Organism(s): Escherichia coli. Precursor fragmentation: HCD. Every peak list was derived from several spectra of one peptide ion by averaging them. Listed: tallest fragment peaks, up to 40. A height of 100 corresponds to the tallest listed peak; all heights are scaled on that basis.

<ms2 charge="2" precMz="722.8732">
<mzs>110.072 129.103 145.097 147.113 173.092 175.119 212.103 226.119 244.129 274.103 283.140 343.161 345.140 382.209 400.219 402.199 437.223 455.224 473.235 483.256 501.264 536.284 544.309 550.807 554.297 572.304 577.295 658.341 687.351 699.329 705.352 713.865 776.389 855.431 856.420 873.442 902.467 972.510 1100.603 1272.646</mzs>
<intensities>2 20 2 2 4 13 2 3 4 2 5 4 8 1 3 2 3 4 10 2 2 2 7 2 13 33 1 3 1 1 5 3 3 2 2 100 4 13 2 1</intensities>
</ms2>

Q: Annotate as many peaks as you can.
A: {"175.119": "y1", "577.295": "y5", "705.352": "y7", "776.389": "y8", "873.442": "y9", "437.223": "y9++", "972.510": "y10", "1100.603": "y11", "550.807": "y11++", "1272.646": "y13", "687.351": "y14++", "173.092": "b2", "345.140": "b4", "473.235": "b5", "572.304": "b6", "855.431": "y9-H2O", "856.420": "y9-NH3", "212.103": "b3-H2O", "455.224": "b5-H2O", "554.297": "b6-H2O", "145.097": "a2", "544.309": "a6", "713.865": "parent-H2O++", "226.119": "int PAG", "244.129": "int DK", "274.103": "int TGD", "400.219": "int GDKV", "402.199": "int TGDK"}

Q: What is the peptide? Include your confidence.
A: {"ATGDKVPAGATSVDR": 0.99}

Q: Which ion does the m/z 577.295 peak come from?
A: The ion y5 accounts for m/z 577.295: the last 5 residues (TSVDR), charge 1+.